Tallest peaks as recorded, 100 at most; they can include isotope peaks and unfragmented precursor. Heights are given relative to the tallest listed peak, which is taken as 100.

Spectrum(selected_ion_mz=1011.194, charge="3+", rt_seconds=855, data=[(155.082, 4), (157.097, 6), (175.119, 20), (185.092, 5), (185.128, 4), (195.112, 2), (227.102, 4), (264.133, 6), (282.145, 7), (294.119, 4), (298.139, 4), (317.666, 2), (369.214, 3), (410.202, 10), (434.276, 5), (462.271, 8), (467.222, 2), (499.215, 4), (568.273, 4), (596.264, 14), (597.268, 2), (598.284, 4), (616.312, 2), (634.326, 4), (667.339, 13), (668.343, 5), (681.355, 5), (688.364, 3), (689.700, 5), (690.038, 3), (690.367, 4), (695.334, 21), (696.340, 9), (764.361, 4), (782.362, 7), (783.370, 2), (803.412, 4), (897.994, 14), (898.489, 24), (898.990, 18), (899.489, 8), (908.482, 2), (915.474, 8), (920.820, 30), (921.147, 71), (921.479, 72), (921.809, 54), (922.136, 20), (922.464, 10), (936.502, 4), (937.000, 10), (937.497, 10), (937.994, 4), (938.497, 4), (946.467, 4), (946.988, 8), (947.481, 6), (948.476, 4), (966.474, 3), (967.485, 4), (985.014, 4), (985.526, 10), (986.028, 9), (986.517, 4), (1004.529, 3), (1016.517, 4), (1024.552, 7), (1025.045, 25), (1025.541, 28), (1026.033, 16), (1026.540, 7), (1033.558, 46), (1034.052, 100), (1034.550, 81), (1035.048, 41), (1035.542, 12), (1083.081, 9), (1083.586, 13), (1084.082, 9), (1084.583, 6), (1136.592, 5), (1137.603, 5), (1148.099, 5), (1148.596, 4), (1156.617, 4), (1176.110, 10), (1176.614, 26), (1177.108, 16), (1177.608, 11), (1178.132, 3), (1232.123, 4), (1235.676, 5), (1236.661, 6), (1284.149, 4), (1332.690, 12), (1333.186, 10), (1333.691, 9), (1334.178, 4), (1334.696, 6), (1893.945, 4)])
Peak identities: y1 +R at 175.119, y5 at 634.326, y5++ at 317.666, y17++ at 936.502, y18++ +P at 985.014, y19++ +P at 1033.558, y20++ +V at 1083.081, y22++ +GE at 1176.110, b2 +LA at 185.128, b4 +SP at 369.214, b7 +PSQ at 681.355, b10 +GEV at 966.474, y5-H2O at 616.312, y19-H2O++ at 1024.552, y19-NH3++ at 1025.045, a10 at 938.497, int SPP-H2O at 264.133, int SPP at 282.145, int PEA at 298.139, int PPSQ at 410.202, int PPGPL at 462.271, int PPSQG at 467.222, int PSQGE at 499.215, int PPSQGE at 596.264, int PSQGEV at 598.284, int PPSQGE M+1 at 597.268, b10 M+1 at 967.485, y19-NH3++ M+1 at 1025.541, y19++ M+1 at 1034.052, y19++ M+2 at 1034.550, y19++ M+3 at 1035.048, y20++ M+1 at 1083.586, y20++ M+2 at 1084.082, y20++ M+3 at 1084.583, y22++ M+1 at 1176.614, y22++ M+2 at 1177.108, y22++ M+3 at 1177.608
Possible identities: {"LASPPSQGEVPPGPLPEAVLALYNSTRDR": 0.90}
Modified residues: none | Formula: C134H215N37O43 | Share of listed intensity explained: 46% | Protein: Transforming growth factor beta-1 proprotein (TGFB1, P01137) | Protein's organism: Homo sapiens | Stretches of unproven order: L1-A2, S3-P4, P5-Q7, G8-E9, G13-N24, S25-D28

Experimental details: Species of origin: Homo sapiens. The study examines whether PAD2 enzymatically citrullinates the latency-associated peptide (LAP) of TGF-beta1 and maps the modified arginines. LAP incubated with PAD2 is compared with LAP alone by LC-MS/MS, partly using inclusion-list acquisition. Recorded for this sample: material: recombinant latency-associated peptide of TGF-beta1. Peptides were produced with trypsin as the protease. Fragmentation by HCD.